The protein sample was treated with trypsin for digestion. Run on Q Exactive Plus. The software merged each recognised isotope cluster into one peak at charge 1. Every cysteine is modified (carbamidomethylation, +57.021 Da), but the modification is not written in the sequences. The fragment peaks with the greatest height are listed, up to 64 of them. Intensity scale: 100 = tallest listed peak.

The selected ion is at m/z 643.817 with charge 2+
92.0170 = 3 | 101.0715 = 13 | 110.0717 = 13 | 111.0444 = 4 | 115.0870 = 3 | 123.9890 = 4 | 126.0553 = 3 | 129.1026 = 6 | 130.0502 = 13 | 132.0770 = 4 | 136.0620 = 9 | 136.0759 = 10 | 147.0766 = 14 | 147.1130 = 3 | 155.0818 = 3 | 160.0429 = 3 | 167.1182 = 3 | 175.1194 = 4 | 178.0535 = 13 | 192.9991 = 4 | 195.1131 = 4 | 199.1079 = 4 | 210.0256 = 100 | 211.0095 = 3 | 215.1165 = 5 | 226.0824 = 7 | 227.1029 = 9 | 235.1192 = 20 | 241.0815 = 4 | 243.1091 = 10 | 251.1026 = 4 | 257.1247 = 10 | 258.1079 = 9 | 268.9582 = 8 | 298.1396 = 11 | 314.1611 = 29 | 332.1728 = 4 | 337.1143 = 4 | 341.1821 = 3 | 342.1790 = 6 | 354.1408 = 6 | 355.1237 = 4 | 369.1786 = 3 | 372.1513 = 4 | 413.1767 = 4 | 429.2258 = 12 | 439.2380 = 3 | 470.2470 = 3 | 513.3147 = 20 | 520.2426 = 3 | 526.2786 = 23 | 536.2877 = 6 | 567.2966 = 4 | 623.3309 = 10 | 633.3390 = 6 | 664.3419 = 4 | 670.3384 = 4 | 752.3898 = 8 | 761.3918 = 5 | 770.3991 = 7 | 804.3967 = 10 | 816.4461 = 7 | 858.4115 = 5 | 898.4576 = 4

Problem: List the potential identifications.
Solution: HPPPPPFQNQQ
Assignment confidence: 0.99

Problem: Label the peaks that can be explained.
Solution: 314.1611 b3-H2O, 526.2786 b5, 235.1192 b2, 147.0766 y1, 110.0717 immonium H, 101.0715 immonium Q, 130.0502 y1-NH3, 429.2258 b4, 623.3309 b6, 257.1247 y2-H2O, 258.1079 y2-NH3, 752.3898 b7-H2O, 770.3991 b7, 633.3390 PPPPPF internal, 536.2877 PPPPF internal, 342.1790 PPF internal, 858.4115 y7, 332.1728 b3, 898.4576 b8, 567.2966 PPPFQ internal, 372.1513 y3-NH3, 664.3419 PPPPFQ internal, 439.2380 PPPF internal